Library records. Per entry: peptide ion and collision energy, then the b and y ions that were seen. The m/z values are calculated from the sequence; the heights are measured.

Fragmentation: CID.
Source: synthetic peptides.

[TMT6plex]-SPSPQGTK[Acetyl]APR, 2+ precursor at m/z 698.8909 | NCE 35
272.172[60] "y2",317.202[470] "b1",343.209[40] "y3",400.225[10] "y7^2+",414.255[10] "b2"
448.751[170] "y8^2+",492.267[10] "y9^2+",501.287[190] "b3",513.314[40] "y4",527.790[10] "b8^2+"
540.793[50] "y10^2+",563.309[10] "b9^2+",598.340[20] "b4",614.362[40] "y5",671.383[170] "y6"
726.398[70] "b5",783.420[50] "b6",799.442[30] "y7",884.468[90] "b7",896.495[290] "y8"
983.527[60] "y9",1054.573[100] "b8",1080.580[1000] "y10",1125.610[170] "b9",1222.663[40] "b10"

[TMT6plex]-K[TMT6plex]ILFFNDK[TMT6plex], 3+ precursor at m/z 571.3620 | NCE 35
188.642[20] "y1^2+",294.218[230] "b1^2+",350.760[390] "b2^2+",376.276[560] "y1",407.302[710] "b3^2+"
450.245[40] "y5^2+",480.836[440] "b4^2+",491.303[280] "y2",506.787[100] "y6^2+",554.370[380] "b5^2+"
563.329[30] "y7^2+",587.428[70] "b1",605.346[290] "y3",611.392[230] "b6^2+",668.905[1000] "b7^2+"
700.512[70] "b2",752.414[330] "y4",813.596[70] "b3",899.482[270] "y5",960.665[50] "b4"
1012.567[80] "y6",1107.733[20] "b5",1125.651[40] "y7",1221.776[10] "b6",1336.803[10] "b7"

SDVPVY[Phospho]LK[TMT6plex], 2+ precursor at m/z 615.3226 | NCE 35
376.276[30] "y1",464.759[1000] "y5^2+",489.360[30] "y2",498.256[10] "b5",514.293[60] "y6^2+"
732.389[30] "y3",741.286[10] "b6",831.458[10] "y4",854.370[20] "b7",928.511[50] "y5"

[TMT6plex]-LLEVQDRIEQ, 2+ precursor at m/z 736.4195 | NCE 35
343.254[220] "b1",444.233[10] "y7^2+",456.338[140] "b2",542.322[270] "b7^2+",545.304[370] "y4"
565.296[30] "y9^2+",585.381[380] "b3",598.864[70] "b8^2+",660.331[60] "y5",663.385[1000] "b9^2+"
684.449[140] "b4",788.390[70] "y6",812.508[120] "b5",887.458[190] "y7",927.535[390] "b6"
1016.501[140] "y8",1129.585[240] "y9",1196.720[20] "b8",1325.763[30] "b9"

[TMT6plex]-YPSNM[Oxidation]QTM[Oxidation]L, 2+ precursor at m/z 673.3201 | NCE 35
279.137[211] "y2",380.185[175] "y3",393.234[1000] "b1",490.286[53] "b2",508.244[123] "y4"
577.318[158] "b3",655.279[772] "y5",691.361[123] "b4",769.322[105] "y6",838.397[175] "b5"
953.407[947] "y8",966.455[421] "b6",1067.503[491] "b7"

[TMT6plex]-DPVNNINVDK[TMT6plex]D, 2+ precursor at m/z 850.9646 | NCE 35
345.197[750] "b1",442.250[50] "b2",491.303[1000] "y2",541.318[130] "b3",606.330[220] "y3"
655.361[140] "b4",678.870[100] "y10^2+",705.398[140] "y4",769.404[230] "b5",784.446[600] "b10^2+"
819.441[450] "y5",882.488[160] "b6",932.525[130] "y6",996.531[110] "b7",1046.568[260] "y7"
1095.600[100] "b8",1160.611[150] "y8",1210.627[750] "b9",1259.679[20] "y9",1356.732[700] "y10"

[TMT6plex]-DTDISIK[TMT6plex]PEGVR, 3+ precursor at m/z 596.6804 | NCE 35
175.119[40] "y1",230.629[110] "y4^2+",331.209[230] "y3",345.197[80] "b1",446.245[30] "b2"
457.785[60] "y6^2+",514.327[70] "y7^2+",557.304[240] "y5",561.272[930] "b3",614.385[1000] "y9^2+"
616.369[410] "b7^2+",664.895[20] "b8^2+",671.898[80] "y10^2+",674.356[70] "b4",722.422[240] "y11^2+"
729.416[550] "b9^2+",757.927[210] "b10^2+",761.388[70] "b5",807.461[250] "b11^2+",874.472[30] "b6"
914.562[30] "y6",1114.678[20] "y8"